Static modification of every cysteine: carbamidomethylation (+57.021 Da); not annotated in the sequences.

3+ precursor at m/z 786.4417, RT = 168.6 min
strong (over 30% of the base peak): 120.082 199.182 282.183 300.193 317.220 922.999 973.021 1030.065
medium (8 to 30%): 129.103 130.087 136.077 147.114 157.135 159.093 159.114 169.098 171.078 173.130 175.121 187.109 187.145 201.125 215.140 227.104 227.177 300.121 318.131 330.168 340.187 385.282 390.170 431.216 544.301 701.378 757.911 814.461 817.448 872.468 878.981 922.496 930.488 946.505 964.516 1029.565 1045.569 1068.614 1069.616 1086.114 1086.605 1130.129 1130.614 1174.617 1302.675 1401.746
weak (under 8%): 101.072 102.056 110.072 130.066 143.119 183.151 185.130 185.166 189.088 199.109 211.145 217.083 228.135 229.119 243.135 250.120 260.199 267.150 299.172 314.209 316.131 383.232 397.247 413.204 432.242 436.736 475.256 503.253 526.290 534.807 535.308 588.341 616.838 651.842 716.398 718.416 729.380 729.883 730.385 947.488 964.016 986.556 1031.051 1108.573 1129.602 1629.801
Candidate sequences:
  VSLITSELIVQEVETQRN(+0.98)GIK (99%)
Mods: deamidation on N18
Formula: C102H177N27O36
Monoisotopic mass: 2356.2850 Da
Explained intensity: 68%
Taxon: Homo sapiens
Observed mass: 2356.303 Da
Peak assignments: 282.183 is b3-H2O | 973.021 is y17 2+ | 1030.065 is y18 2+ 13C | 922.999 is y16 2+ 13C | 317.220 is y3 | 300.193 is b3 | 199.182 is int LI-CO | 187.109 is b2 | 922.496 is y16 2+ | 1029.565 is y18 2+ | 159.114 is y3 2+ | 147.114 is y1 | 431.216 is int ITSE | 814.461 is y14 2+ | 1401.746 is y12 | 201.125 is int SL | 1302.675 is y11 | 701.378 is y12 2+ | 946.505 is y8 | 227.177 is int LI | 330.168 is int SEL | 878.981 is y15 2+ | 817.448 is y7 | 173.130 is int SL-CO | 129.103 is y1-H2O | 300.121 is int TSE-H2O | 215.140 is int IT | 757.911 is y13 2+ | 1045.569 is y9 | 318.131 is int TSE | 169.098 is b2-H2O | 964.516 is y17-NH3 2+ | 130.087 is y1-NH3 | 1086.114 is y19 2+ | 1174.617 is y10 | 171.078 is int TS-H2O | 187.145 is int IT-CO | 217.083 is int SE | 1129.602 is y20 2+ | 432.242 is y4 | 189.088 is int TS | 314.209 is int SLI | 228.135 is int VQ | 101.072 is imm. Q | 243.135 is int EL | 588.341 is y5 | 651.842 is y11 2+ | 260.199 is y2 | 102.056 is imm. E | 964.016 is y17-H2O 2+ | 716.398 is y6 | 229.119 is int EV

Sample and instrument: Source organism: Homo sapiens. Sample details: method: Q Exactive, LC-MS/MS. Digestion: trypsin. Fragmentation was carried out by HCD.